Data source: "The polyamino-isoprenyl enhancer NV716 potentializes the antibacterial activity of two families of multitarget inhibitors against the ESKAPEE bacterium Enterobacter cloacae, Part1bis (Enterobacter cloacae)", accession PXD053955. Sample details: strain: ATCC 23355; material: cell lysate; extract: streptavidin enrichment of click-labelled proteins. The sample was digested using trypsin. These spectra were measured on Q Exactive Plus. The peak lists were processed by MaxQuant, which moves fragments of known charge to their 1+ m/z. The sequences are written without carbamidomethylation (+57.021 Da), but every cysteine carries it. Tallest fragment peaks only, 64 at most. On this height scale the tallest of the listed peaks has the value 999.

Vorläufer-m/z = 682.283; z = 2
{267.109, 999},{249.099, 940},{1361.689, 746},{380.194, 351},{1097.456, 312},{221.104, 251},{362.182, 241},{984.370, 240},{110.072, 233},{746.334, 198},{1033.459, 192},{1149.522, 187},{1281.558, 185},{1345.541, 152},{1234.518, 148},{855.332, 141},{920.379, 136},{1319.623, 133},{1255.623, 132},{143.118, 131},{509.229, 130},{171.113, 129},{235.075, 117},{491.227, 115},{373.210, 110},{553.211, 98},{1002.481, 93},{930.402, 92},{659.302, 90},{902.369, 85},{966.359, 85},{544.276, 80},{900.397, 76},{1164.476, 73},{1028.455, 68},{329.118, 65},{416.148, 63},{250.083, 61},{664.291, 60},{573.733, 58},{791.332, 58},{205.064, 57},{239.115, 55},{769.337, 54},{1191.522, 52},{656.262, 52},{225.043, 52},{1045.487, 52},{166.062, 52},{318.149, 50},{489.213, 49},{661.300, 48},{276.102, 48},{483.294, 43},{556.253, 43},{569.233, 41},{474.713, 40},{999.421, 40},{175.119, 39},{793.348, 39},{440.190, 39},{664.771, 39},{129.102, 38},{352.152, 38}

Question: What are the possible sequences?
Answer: EHIESNTHSM[Oxidation]Y, very high, 99%

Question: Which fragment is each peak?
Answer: H immonium 110.07 | SM[Oxidation] internal 235.08 | a2 239.12 | b2-H2O 249.10 | b2 267.11 | y2 329.12 | y3-CH4SO 352.15 | b3-H2O 362.18 | b3 380.19 | y3 416.15 | SNTH internal 440.19 | b8++ 474.71 | y4-CH4SO 489.21 | b4-H2O 491.23 | y4 553.21 | y7-CH4SO 791.33 | b7-H2O 793.35 | y7 855.33 | y8-CH4SO 920.38 | b8-H2O 930.40 | y8-H2O 966.36 | y8 984.37 | y9-CH4SO 1033.46 | y9 1097.46 | b10-H2O 1164.48 | y10 1234.52